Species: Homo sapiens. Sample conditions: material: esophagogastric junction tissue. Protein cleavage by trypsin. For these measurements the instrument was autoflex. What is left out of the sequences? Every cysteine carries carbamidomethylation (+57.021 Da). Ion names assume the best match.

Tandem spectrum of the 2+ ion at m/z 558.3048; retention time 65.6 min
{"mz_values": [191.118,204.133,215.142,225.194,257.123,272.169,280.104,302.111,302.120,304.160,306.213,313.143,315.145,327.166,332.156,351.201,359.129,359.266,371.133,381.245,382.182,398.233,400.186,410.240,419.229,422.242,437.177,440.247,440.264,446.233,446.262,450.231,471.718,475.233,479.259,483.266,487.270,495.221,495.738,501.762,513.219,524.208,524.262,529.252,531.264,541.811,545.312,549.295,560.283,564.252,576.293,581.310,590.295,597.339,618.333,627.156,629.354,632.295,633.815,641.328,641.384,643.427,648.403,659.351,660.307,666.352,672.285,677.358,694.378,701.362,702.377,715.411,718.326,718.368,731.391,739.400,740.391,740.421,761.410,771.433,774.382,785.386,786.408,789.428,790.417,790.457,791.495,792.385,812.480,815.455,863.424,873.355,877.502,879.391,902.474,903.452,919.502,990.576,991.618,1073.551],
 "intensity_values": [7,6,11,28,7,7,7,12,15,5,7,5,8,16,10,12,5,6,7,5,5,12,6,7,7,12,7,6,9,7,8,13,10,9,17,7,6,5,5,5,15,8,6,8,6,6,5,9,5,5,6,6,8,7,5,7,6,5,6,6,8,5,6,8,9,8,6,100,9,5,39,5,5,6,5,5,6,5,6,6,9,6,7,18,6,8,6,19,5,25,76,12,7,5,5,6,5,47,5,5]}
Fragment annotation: y2 at 204.133 | y3 at 351.201 | y4 at 422.242 | y5 at 479.259 | y7 at 677.358 | y8 at 792.385 | y9 at 863.424 | b7 at 694.378 | y7-18 at 659.351 | y8-18 at 774.382 | b3-18 at 306.213 | a2 at 225.194 | precursor-18^2+ at 549.295 | PTGA internal at 327.166
Peptide: [Delta:H(2)C(2)]-LLADPTGAFGK
Conf.: 85%
Alternative assignments: none found
Theoretical neutral mass: 1114.6023 Da | Precursor mass error: -6.5 ppm | Cleavages seen: 7 of 10 | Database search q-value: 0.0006 | Protein match: Peroxiredoxin-5, mitochondrial (PRDX5, P30044) | Position in protein: 149-159 | Protein's organism: Homo sapiens | Precursor neutral mass: 1114.595 Da